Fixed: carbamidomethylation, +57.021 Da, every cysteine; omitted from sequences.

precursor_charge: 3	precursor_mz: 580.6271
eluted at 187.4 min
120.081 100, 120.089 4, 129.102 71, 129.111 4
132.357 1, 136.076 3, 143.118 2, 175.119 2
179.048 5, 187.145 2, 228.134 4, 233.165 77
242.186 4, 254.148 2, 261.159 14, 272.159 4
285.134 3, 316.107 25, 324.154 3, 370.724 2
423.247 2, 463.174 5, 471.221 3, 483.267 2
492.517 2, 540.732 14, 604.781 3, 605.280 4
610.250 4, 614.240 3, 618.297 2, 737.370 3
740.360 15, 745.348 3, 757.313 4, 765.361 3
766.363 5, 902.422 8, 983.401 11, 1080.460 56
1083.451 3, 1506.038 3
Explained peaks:
* 120.081 = imm(F)
* 179.048 = y1
* 233.165 = a2
* 242.186 = int. IK
* 254.148 = int. LTG-H2O
* 261.159 = b2
* 272.159 = int. LTG
* 285.134 = int. FH
* 316.107 = y2
* 324.154 = int. PPE
* 370.724 = b7-NH3++
* 463.174 = y3
* 471.221 = int. PPEF
* 540.732 = y8++
* 604.781 = y9++
* 605.280 = y9++ 13C
* 610.250 = y4
* 740.360 = y12++
* 757.313 = y5
* 765.361 = int. PPEFFF
* 983.401 = y7
* 1080.460 = y8
Suggested sequence: FLTGIKPPEFFFHC
ID confidence: 0.99
PTMs: only the fixed ones | Chemical formula: C86H118N18O19S | Calculated monoisotopic mass: 1738.8541 Da | Bonds covered: 9 of 13 | Species: Homo sapiens | Precursor neutral mass: 1738.859 Da

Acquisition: The sample derives from Homo sapiens. Peptides were fragmented with HCD.